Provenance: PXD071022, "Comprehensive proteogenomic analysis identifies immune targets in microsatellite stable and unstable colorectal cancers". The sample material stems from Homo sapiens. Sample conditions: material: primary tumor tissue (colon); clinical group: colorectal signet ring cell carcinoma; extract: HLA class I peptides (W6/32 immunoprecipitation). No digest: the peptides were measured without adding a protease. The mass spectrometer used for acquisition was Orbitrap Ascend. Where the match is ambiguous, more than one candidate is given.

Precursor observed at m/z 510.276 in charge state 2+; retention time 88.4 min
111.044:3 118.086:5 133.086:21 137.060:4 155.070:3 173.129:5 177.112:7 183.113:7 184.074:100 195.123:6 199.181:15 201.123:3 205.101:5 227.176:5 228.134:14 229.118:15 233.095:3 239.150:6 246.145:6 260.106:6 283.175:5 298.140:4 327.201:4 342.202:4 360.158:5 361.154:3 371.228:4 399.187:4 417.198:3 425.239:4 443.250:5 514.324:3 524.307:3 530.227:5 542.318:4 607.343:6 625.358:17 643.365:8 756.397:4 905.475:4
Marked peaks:
m/z 118.086: y(1) +V
m/z 246.145: y(2) +Q
m/z 227.176: b(2) +LL
m/z 342.202: b(3) +D
m/z 443.250: b(4) +T
m/z 542.318: b(5) +V
m/z 643.365: b(6) +T
m/z 228.134: y(2)-18
m/z 229.118: y(2)-17
m/z 360.158: y(3)-17
m/z 425.239: b(4)-18
m/z 524.307: b(5)-18
m/z 625.358: b(6)-18
m/z 756.397: b(7)-18
m/z 199.181: a(2)
m/z 514.324: a(5)
m/z 361.154: internal TMQ
m/z 417.198: internal DTVT
Best match: LLDTVTMQV
Confidence: 99%
Molecular formula: C44H78N10O15S
Monoisotopic mass: 1018.5369 Da
Intensity explained: 37%
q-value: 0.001
Organism: Homo sapiens
Order not fixed by the main ion series: none